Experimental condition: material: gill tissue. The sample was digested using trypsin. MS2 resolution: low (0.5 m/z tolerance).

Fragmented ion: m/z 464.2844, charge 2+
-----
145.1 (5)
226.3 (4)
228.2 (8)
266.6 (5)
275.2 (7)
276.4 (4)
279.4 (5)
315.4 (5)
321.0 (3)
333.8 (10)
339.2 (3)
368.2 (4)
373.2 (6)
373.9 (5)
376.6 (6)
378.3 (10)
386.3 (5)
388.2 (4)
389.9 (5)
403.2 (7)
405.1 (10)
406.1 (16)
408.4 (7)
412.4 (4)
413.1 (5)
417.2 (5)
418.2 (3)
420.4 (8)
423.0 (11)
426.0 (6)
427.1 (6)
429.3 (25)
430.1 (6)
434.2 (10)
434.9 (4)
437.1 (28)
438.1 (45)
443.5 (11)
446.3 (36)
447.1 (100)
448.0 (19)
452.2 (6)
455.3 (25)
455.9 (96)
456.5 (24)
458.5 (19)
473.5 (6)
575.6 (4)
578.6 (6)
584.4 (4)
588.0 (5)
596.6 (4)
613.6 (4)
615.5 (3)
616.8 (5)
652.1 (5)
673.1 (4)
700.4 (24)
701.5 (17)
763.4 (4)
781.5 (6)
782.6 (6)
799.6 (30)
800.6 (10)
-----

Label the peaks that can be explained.
y3 (315.4), y4 (386.3), y7 (700.4), y8 (799.6), b2 (228.2), b6 (613.6), y6-NH3 (584.4), b8-H2O (763.4), y8 isotope (800.6)

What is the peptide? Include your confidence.
KVVQSAPAK
Chance of being right: 98%